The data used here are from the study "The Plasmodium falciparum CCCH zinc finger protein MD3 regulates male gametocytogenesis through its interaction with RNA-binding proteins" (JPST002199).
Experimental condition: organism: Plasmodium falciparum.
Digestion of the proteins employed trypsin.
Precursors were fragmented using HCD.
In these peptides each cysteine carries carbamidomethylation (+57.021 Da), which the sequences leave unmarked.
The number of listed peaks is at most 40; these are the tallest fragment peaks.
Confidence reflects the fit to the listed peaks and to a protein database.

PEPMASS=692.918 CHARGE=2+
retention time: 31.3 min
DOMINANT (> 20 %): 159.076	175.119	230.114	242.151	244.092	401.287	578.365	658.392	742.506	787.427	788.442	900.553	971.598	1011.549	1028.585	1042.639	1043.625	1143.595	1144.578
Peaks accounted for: b2 159.076, y1 175.119, b3 230.114, y12^2 578.365, y9 900.553, y10 971.598, y11 1042.639
Best match: SAALAAGTIAAIAKR
Confidence: 99%
Other candidates: nothing close
Mods: none; Formula: C60H109N19O18; Theoretical neutral mass: 1383.8198 Da; Explained intensity: 47%; Backbone bonds with an ion: 6 of 14; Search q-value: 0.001; Order not shown by the fragments: S1-A2, G7-K14
Likely co-fragmented peptide: IQDQLEEQLIR, charge 2, m/z 692.88; its peaks: b2 242.151, y3 401.287, y5 658.392, y6 787.427, y9 1143.595